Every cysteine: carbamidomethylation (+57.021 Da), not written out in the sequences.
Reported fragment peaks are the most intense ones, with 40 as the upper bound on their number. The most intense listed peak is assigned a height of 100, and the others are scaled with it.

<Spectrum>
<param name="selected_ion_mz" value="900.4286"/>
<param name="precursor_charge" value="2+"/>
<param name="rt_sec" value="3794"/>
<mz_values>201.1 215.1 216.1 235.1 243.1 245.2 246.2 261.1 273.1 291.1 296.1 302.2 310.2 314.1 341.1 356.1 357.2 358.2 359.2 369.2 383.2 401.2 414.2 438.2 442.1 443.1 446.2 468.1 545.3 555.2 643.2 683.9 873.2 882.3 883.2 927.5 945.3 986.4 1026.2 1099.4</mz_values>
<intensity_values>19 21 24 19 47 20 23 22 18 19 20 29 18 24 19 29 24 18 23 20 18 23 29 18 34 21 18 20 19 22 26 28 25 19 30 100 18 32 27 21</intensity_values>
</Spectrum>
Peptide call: QSGWLELICGSMFSGK (strong)
Formula: C79H122N20O24S2; Monoisotopic mass: 1798.8382 Da; Share of listed intensity explained: 31%; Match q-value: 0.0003; Source protein: Thymidine kinase (tdk, Q03221); Species: Bacillus subtilis; Observed mass: 1798.843 Da
Interpreted peaks:
927.5 b8
442.1 b4-NH3
986.4 y9
216.1 b2
555.2 b5-NH3
1099.4 y10
245.2 a3
291.1 y3
273.1 b3
438.2 y4

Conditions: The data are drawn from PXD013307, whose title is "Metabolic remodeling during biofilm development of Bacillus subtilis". Species sampled: Bacillus subtilis subsp. subtilis NCIB 3610 = ATCC 6051 = DSM 10. The digestion used trypsin. The technique used to fragment the peptides was HCD. Low-resolution MS/MS; allow 0.5 m/z on fragment masses.